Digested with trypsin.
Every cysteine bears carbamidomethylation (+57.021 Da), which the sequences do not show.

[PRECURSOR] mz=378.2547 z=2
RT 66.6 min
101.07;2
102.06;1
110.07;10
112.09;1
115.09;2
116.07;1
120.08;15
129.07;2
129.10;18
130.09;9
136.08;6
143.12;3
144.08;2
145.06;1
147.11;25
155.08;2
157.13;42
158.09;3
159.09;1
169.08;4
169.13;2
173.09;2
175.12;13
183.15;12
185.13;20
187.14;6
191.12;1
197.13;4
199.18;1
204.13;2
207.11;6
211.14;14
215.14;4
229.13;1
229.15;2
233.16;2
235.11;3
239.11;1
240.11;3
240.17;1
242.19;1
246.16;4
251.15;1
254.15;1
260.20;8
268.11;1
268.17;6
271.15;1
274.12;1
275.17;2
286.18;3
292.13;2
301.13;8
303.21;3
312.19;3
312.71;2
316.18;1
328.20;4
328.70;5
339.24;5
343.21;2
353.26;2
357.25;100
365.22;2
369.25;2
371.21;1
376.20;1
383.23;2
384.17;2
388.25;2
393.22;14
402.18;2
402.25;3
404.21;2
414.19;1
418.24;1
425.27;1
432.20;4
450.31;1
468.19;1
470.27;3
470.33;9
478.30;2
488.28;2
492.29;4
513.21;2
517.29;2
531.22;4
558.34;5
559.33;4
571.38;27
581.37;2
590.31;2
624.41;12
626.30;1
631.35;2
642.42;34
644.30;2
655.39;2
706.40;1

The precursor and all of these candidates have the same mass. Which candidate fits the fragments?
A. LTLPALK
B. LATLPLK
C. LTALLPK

Result: B, LATLPLK.

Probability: 99%
Matched peaks: 357.25 y3 | 157.13 a2 | 642.42 y6 | 571.38 y5 | 147.11 y1 | 185.13 b2 | 129.10 y1-H2O | 211.14 LP internal | 183.15 LP-CO internal | 624.41 y6-H2O | 130.09 y1-NH3 | 470.33 y4 | 260.20 y2 | 268.17 b3-H2O | 187.14 TL-CO internal | 339.24 y3-H2O | 215.14 TL internal | 197.13 TL-H2O internal | 286.18 b3 | 312.19 TLP internal | 155.08 AT-H2O internal | 312.71 y6-H2O^2 | 369.25 precursor-H2O^2 | 383.23 ATLP internal | 173.09 AT internal | 478.30 b5-H2O | 242.19 y2-H2O
Probable co-eluting peptide: YHTEIVFAR (3+), giving 175.12 y1 | 246.16 y2 | 301.13 b2 | 393.22 y3 | 402.18 b3 | 492.29 y4 | 531.22 b4 | 644.30 b5